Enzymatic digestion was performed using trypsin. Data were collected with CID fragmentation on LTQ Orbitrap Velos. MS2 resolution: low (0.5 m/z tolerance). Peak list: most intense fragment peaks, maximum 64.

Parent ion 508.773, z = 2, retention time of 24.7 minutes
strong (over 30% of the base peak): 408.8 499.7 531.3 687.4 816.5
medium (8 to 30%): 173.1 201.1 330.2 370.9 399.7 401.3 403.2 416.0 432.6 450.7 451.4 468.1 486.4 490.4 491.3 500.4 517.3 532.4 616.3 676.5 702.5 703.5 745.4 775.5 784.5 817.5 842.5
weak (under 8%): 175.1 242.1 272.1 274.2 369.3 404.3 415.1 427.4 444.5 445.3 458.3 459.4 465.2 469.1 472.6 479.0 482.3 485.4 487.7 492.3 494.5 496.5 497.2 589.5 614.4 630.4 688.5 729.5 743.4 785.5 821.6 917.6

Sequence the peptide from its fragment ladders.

Given a precursor m/z of 508.773 and a charge of 2+, the neutral mass equals 1015.531 Da.

The y ions, taken from the C-terminus, build up from water plus a proton (19.018):
y1 175.1: +156.1 = R
y2 274.2: +99.1 = V
y3 403.2: +129.0 = E
y4 531.3: +128.1 = K/Q
y5 630.4: +99.1 = V
y6 687.4: +57.0 = G
y7 816.5: +129.1 = E
From the last y ion up to MH+: 200.0 = a mass that would fit A + E, or L/I + S, or T + V

Beginning at a proton (1.007), read the b ions from the N-terminus:
b2 201.1: +200.1 = a mass that would fit A + E, or L/I + S, or T + V
b3 330.2: +129.1 = E
b ion 486.4: +156.2 = a mass that would fit R, or G + V
b ion 614.4: +128.0 = K/Q
b ion 743.4: +129.0 = E
b ion 842.5: +99.1 = V
The last b ion falls 156.0 short of MH+ minus water, which corresponds to R

The steps fix [200.1 Da]EGV(K/Q)EVR, where a mass stands for residues that they leave open.

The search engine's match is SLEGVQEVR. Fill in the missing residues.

Gap 200.1 -> SL (200.116)
The whole peptide comes to 1015.530 Da, against 1015.531 measured.

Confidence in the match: secure
Fragment ions: a2 = 173.1, y1 = 175.1, b2 = 201.1, y2 = 274.2, b3 = 330.2, b4-H2O = 369.3, y3 = 403.2, y3 M+1 = 404.3, y7 2+ = 408.8, a5 = 458.3, b5 = 486.4, precursor-H2O 2+ = 499.7, y4 = 531.3, y4 M+1 = 532.4, b6 = 614.4, y5 = 630.4, y6 = 687.4, y6 M+1 = 688.5, b7 = 743.4, y7 = 816.5, y7 M+1 = 817.5, b8 = 842.5